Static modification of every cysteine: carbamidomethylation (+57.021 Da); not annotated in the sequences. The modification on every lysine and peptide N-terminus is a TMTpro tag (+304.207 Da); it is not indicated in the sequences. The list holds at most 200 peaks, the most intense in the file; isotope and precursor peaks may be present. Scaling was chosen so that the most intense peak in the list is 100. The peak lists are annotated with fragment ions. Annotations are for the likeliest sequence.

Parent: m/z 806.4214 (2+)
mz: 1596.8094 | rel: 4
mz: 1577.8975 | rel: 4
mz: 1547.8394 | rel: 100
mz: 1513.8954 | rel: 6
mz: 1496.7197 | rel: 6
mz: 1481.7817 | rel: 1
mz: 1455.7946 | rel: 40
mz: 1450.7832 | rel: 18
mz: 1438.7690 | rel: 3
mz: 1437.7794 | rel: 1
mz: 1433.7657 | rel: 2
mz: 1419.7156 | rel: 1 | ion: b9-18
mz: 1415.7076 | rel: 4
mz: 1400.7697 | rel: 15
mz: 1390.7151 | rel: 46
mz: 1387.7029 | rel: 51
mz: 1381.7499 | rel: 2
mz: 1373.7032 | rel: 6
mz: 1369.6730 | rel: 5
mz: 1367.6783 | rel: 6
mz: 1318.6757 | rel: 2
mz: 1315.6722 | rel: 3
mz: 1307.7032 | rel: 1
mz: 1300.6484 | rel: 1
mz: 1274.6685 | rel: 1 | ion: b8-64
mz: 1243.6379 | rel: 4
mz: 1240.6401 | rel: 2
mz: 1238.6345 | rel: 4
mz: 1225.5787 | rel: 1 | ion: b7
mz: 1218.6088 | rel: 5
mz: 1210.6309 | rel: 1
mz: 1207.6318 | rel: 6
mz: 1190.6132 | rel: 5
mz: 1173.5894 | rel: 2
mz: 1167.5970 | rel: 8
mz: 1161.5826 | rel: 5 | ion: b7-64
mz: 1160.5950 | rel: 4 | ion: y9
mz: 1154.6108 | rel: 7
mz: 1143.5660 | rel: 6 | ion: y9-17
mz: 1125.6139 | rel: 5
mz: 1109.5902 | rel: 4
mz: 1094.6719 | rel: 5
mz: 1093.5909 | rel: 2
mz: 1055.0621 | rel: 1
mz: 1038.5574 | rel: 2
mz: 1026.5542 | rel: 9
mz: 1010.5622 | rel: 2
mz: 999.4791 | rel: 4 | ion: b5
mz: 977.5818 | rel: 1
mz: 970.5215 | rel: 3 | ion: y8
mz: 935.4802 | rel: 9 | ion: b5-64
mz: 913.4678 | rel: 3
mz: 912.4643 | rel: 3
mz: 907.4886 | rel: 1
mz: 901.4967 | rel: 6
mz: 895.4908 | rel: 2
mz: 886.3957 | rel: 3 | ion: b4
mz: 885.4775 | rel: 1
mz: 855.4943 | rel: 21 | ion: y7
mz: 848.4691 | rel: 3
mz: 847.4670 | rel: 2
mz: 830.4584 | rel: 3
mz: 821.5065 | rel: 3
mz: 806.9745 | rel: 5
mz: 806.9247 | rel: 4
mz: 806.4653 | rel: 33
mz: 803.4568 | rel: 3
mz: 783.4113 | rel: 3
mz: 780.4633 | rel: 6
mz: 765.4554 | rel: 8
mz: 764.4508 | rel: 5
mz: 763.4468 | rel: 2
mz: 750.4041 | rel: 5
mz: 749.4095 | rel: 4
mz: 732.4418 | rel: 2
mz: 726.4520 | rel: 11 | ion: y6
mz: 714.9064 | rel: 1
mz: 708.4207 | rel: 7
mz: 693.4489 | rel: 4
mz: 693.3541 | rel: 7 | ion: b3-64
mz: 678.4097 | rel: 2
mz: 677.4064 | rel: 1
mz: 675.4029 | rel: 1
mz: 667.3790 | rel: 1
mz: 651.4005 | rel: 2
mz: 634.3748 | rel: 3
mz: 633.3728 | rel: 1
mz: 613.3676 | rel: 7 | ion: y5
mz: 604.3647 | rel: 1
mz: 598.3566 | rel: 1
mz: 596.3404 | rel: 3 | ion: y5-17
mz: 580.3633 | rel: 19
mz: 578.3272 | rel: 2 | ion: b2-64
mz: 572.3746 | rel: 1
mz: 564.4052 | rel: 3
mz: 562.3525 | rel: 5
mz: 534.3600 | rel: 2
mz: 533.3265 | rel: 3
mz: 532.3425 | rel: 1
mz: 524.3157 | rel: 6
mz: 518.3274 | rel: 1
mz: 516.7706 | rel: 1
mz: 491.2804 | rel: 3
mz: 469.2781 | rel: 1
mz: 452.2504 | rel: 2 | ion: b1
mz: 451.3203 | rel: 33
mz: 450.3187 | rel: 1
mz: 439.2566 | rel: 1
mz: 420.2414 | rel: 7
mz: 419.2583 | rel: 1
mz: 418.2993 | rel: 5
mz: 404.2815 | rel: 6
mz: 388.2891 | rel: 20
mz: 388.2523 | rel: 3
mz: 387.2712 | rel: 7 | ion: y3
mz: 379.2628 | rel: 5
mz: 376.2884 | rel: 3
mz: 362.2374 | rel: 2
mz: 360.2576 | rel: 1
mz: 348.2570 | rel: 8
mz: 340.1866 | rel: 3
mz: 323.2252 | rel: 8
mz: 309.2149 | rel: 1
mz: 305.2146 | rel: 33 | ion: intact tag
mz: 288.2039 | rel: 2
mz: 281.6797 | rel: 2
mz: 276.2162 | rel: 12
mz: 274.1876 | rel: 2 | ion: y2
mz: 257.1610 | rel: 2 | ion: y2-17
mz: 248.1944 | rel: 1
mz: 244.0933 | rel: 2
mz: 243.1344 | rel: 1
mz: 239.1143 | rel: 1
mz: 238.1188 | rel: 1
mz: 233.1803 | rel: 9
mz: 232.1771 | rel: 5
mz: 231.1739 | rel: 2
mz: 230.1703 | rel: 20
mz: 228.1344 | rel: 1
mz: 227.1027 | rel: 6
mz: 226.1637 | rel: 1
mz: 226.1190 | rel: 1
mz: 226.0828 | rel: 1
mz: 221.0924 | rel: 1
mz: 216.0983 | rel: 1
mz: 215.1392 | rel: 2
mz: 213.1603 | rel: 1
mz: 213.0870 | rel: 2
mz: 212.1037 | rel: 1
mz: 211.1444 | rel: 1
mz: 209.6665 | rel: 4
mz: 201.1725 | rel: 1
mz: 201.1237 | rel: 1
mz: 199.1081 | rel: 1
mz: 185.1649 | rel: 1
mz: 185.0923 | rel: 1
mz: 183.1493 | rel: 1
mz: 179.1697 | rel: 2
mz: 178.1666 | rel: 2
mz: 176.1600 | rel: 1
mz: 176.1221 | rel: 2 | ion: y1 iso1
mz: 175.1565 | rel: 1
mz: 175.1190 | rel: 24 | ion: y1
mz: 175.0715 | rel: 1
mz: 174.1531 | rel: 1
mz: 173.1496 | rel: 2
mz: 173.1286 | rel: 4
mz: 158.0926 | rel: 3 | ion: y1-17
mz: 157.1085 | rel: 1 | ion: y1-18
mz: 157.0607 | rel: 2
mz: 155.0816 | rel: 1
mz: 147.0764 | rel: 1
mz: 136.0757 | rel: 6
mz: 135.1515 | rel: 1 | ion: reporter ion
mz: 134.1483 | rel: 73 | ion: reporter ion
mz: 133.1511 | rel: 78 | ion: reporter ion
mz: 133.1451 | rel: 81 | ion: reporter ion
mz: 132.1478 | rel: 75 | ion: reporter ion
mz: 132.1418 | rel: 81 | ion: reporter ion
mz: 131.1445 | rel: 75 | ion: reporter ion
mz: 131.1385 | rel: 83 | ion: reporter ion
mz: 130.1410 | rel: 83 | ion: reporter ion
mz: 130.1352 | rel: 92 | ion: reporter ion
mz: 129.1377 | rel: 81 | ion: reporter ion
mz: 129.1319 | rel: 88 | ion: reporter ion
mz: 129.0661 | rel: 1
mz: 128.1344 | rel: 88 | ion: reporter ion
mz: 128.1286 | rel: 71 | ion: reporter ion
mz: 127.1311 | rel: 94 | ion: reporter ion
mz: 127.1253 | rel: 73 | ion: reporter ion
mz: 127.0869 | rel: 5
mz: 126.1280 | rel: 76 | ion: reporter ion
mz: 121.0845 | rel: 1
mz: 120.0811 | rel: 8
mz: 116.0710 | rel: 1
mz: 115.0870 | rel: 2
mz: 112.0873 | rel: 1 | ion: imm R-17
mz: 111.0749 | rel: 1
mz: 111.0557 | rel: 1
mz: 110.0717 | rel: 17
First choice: M(+15.99)W(+3.99)DELPEIVR
ID confidence: 40%

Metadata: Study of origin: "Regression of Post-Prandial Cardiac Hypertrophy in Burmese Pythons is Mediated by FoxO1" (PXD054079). The sample was sourced from Python bivittatus. Sample details: material: heart ventricle tissue; mixed: pooled feeding timepoints (TMT multiplex). Protein digestion was performed with trypsin. Analysis was carried out on Q Exactive HF-X. Processing: isotope clusters collapsed and converted to charge 1; other peaks left as measured.